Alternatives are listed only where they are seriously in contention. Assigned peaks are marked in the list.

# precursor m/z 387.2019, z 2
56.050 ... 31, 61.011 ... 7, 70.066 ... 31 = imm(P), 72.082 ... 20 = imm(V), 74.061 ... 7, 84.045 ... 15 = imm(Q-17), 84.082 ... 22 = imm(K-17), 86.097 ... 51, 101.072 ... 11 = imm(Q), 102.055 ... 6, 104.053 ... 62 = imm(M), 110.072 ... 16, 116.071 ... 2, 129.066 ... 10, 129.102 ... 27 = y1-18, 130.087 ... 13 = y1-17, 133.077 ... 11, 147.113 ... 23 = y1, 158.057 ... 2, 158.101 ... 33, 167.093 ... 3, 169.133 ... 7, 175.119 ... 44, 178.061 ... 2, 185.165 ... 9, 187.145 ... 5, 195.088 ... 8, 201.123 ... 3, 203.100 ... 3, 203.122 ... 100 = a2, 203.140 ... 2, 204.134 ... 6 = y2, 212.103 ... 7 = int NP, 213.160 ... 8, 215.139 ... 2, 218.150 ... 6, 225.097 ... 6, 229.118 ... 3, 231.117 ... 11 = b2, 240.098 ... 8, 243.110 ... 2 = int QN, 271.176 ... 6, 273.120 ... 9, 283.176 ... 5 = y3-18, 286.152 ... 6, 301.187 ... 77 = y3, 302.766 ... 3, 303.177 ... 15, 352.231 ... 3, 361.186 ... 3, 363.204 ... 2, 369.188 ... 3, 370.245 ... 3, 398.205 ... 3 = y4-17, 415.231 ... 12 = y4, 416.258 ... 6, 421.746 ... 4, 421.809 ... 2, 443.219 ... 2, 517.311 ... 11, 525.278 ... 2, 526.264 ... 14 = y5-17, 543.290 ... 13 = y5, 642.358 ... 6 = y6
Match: MVQNPGK (99%)
PTMs: none
Molecular formula: C32H56N10O10S
Calculated monoisotopic mass: 772.3902 Da
Mass error: -1.2 ppm
Matched intensity: 56%
Backbone bonds with an ion: 6 of 6
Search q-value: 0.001
Protein: Probable isocitrate dehydrogenase [NAD] subunit alpha, mitochondrial (Idh3a, Q9VWH4)
Residues: 255-261

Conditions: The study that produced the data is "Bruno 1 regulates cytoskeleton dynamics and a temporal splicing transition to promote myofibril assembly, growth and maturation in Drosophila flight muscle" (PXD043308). The sample was taken from Drosophila melanogaster. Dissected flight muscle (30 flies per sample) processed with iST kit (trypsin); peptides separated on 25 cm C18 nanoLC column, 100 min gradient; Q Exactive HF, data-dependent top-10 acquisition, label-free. Experimental condition: material: flight muscle. Proteins were cut into peptides with trypsin. Note that the data were acquired on Q Exactive HF with HCD fragmentation.